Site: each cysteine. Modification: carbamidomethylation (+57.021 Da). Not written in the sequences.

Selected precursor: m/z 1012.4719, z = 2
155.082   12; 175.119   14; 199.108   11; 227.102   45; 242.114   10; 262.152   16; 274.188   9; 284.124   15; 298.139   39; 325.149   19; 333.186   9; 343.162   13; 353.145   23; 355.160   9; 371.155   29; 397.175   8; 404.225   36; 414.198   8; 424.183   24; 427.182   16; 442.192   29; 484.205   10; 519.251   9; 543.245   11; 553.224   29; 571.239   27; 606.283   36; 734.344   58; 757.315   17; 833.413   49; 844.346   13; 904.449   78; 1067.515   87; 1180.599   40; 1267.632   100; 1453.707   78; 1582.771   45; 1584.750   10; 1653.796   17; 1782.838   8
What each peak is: 175.119 -> y1 +R, 262.152 -> y2 +S, 333.186 -> y3 +A, 404.225 -> y4 +A, 519.251 -> y5 +D, 606.283 -> y6 +S, 734.344 -> y7 +Q, 833.413 -> y8 +V, 904.449 -> y9 +A, 1067.515 -> y10 +Y, 1180.599 -> y11 +L, 1267.632 -> y12 +S, 1453.707 -> y13 +W, 1582.771 -> y14 +E, 1653.796 -> y15 +A, 1782.838 -> y16 +E, 242.114 -> b3 +SGP, 371.155 -> b4 +E, 442.192 -> b5 +A, 571.239 -> b6 +E, 757.315 -> b7 +W, 844.346 -> b8 +S, 353.145 -> b4-H2O, 424.183 -> b5-H2O, 553.224 -> b6-H2O, 343.162 -> a4, 414.198 -> a5, 543.245 -> a6, 155.082 -> internal-GP, 199.108 -> internal-PE-CO, 227.102 -> internal-PE, 284.124 -> internal-GPE, 298.139 -> internal-PEA, 355.160 -> internal-GPEA, 427.182 -> internal-PEAE
Likeliest peptide: SGPEAEWSLYAVQSDAASR
Chance of being right: 99%
Competing matches: none close
Molecular formula: C87H130N24O32 | Monoisotopic mass: 2022.9283 Da | Bonds covered: 16 of 18 | Taxon: Leishmania tarentolae | Measured neutral mass: 2022.929 Da | Order not shown by the fragments: S1-P3

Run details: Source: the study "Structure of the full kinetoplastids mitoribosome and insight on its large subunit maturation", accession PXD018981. Organisms in this study: Leishmania tarentolae and Trypanosoma cruzi cruzi. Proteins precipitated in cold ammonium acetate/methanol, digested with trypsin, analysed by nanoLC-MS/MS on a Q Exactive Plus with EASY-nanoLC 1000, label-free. The digesting enzyme was trypsin.